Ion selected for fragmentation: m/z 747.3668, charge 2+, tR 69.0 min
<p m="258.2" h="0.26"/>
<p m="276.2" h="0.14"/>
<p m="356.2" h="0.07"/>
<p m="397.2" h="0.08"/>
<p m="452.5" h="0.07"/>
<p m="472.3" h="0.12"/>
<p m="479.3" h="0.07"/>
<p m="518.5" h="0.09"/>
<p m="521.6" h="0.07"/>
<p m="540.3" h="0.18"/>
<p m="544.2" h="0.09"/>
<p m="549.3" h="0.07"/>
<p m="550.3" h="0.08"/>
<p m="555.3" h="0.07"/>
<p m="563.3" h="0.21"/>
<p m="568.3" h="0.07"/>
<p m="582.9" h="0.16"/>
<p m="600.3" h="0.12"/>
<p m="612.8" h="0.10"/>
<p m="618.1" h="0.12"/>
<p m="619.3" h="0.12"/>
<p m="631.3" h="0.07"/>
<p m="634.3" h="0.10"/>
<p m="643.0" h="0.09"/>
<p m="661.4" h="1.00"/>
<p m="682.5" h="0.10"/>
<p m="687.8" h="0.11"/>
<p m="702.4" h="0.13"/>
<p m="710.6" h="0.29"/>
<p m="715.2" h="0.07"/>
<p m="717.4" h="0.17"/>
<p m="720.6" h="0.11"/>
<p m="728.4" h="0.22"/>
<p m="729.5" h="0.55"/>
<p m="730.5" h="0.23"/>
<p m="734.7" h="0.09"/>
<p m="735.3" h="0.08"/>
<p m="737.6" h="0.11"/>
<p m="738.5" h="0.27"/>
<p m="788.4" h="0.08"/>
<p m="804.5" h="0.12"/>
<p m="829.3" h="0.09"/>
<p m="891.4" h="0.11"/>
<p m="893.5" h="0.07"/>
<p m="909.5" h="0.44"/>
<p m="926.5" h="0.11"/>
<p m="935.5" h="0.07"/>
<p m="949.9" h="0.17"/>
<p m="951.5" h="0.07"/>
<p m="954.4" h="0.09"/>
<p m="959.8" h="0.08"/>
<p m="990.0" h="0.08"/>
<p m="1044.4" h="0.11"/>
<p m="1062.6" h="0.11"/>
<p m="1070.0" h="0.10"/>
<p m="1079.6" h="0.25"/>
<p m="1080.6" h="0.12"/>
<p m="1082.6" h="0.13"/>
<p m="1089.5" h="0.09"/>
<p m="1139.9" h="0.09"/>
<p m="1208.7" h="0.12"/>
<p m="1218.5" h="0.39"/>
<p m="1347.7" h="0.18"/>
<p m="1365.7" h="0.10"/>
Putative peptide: [Carbamidomethyl]-DLEGLGQRYEEK
Conf.: 85%
Lower-ranked matches: nothing close
Formula: C63H100N18O24; Calculated monoisotopic mass: 1492.7158 Da; Error: +2.2 ppm; Explained intensity: 43%; Cleavages seen: 9 of 11; Organism: Canis lupus; Neutral mass: 1492.719 Da
Explained peaks:
661.4: y11²⁺
909.5: y7
1218.5: b10
738.5: parent-H2O²⁺
258.2: a2 or y2-H2O
1079.6: y9
1347.7: b11
540.3: y9²⁺
276.2: y2
1208.7: y10
472.3: b4
1080.6: y9 isotope
926.5: b8
891.4: y7-H2O
1062.6: y9-NH3
1089.5: b9
397.2: b3-H2O
550.3: y4-H2O
568.3: y4

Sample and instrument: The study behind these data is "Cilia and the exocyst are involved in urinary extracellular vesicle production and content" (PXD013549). The sample was taken from Canis lupus familiaris. Sample conditions: strain: MDCK; material: extracellular vesicles from conditioned medium; medium: MEM with 5% exosome-depleted FBS; extract: ultracentrifugation pellet, tryptic digest. Proteins were proteolysed with trypsin. The data come from LTQ Orbitrap Elite. Expect fragment mass errors of up to 0.5 m/z.